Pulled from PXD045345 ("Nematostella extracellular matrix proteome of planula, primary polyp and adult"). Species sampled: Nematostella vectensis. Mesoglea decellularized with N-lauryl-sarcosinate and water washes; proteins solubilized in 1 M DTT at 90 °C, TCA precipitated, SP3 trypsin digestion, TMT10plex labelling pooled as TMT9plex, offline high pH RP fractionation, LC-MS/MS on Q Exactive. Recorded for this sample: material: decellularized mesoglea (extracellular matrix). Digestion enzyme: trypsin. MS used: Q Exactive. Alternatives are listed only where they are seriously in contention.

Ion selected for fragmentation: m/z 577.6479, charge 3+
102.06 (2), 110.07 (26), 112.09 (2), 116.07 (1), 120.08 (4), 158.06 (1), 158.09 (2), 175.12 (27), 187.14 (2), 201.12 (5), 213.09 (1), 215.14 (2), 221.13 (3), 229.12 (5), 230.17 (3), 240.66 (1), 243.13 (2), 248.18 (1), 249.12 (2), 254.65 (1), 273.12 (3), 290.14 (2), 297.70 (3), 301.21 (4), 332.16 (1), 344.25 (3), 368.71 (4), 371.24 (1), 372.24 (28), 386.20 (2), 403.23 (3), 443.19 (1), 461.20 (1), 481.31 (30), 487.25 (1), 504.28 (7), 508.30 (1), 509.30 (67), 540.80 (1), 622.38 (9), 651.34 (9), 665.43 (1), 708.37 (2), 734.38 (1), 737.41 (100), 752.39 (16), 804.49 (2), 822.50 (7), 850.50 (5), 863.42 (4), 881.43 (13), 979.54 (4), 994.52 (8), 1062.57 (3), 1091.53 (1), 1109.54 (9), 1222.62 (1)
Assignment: [+229.1629]-AAHLDIETFTLDR (0.99)
Cleavages seen: 12 of 12 | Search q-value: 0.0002 | Residues the ladder does not order: none
Labelled peaks: 175.12 y1 | 290.14 y2 | 403.23 y3 | 504.28 y4 | 651.34 y5 | 752.39 y6 | 881.43 y7 | 994.52 y8 | 1109.54 y9 | 1222.62 y10 | 301.21 b1 | 372.24 b2 | 509.30 b3 | 622.38 b4 | 737.41 b5 | 850.50 b6 | 979.54 b7 | 540.80 b8++ | 158.09 y1-NH3 | 273.12 y2-NH3 | 386.20 y3-NH3 | 487.25 y4-NH3 | 734.38 y6-H2O | 863.42 y7-H2O | 1091.53 y9-H2O | 1062.57 b8-H2O | 344.25 a2 | 481.31 a3 | 822.50 a6 | 187.14 TL-CO internal | 201.12 LD-CO internal | 215.14 TL internal | 221.13 TF-CO internal | 229.12 LD internal | 243.13 IE internal | 249.12 TF internal | 102.06 E immonium | 110.07 H immonium | 112.09 R-NH3 immonium | 120.08 F immonium | 230.17 cleaved tag